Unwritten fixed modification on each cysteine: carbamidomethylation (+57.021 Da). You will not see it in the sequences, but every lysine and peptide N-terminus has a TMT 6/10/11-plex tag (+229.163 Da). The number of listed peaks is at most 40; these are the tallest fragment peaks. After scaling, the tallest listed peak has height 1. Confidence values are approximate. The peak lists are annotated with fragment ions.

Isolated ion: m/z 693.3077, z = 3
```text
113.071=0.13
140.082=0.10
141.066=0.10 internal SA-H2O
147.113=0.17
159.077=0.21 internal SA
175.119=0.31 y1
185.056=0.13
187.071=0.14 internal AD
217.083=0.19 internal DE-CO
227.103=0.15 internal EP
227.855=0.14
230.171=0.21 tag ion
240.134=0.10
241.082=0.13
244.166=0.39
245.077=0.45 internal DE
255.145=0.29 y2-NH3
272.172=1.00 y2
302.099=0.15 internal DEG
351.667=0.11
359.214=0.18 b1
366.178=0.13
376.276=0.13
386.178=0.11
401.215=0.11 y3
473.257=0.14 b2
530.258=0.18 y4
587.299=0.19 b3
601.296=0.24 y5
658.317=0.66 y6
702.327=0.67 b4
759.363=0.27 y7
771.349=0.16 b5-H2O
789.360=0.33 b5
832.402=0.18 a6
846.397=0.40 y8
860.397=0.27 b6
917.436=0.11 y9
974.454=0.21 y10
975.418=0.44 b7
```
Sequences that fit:
- ENNDSADEGASTGAEEPR (prob. 99%)
Modified residues: only the fixed ones
Bonds covered: 17 of 17
Taxon: Drosophila melanogaster
Precursor neutral mass: 2076.901 Da

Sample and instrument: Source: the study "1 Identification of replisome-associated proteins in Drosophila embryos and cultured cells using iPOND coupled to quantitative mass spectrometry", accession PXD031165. The sample originates from Drosophila melanogaster. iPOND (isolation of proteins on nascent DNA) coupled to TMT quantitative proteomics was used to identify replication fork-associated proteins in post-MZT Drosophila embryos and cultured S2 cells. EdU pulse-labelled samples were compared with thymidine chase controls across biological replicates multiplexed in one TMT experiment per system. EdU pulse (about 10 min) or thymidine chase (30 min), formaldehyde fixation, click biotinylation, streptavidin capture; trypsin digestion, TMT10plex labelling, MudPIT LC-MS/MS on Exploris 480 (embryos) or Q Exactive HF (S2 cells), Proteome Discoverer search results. The sample: extract: iPOND streptavidin pull-down of EdU-labelled nascent chromatin; multiplexed conditions: EdU pulse and thymidine chase replicates. The digest was prepared with trypsin. The fragments were produced by HCD.